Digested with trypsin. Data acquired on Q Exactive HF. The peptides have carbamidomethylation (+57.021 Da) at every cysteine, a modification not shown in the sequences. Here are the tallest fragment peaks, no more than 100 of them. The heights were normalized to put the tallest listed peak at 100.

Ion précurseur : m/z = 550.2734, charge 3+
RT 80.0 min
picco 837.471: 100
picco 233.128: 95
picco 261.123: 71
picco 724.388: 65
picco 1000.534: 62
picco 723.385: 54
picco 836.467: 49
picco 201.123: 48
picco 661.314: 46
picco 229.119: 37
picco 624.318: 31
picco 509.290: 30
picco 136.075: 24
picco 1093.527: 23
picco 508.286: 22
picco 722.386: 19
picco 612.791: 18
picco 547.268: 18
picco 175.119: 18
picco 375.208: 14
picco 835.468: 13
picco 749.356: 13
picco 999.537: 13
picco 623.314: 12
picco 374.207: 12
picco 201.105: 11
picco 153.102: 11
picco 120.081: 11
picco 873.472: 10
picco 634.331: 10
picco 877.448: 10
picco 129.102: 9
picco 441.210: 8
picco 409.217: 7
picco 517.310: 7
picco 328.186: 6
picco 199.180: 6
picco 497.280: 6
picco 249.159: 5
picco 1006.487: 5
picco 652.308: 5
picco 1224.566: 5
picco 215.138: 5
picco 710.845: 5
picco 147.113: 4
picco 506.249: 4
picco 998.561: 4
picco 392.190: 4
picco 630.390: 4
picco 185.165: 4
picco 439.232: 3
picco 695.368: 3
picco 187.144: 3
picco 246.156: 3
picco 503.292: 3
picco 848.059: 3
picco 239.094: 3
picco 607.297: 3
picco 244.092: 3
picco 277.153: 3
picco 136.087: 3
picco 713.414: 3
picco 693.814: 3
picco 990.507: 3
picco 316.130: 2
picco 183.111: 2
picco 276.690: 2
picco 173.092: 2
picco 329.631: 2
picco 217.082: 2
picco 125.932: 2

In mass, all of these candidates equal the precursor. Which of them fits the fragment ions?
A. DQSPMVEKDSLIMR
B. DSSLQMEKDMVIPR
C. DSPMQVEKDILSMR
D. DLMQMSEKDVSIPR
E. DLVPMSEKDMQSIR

Pick E, DLVPMSEKDMQSIR. The b and y ions that match come to 2 for A, 1 for B, 1 for C, 3 for D and 15 for E.

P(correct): 99%
Matched peaks:
201.12 → a2
661.31 → y11^2
229.12 → b2
1093.53 → y9
612.79 → y10^2
547.27 → y9^2
175.12 → y1
749.36 → y6
634.33 → y5
877.45 → y7
441.21 → y11^3
328.19 → b3
1006.49 → y8
652.31 → y11-H2O^2
1224.57 → y10
710.85 → y12^2
439.23 → y7^2
503.29 → y4
316.13 → int. PMS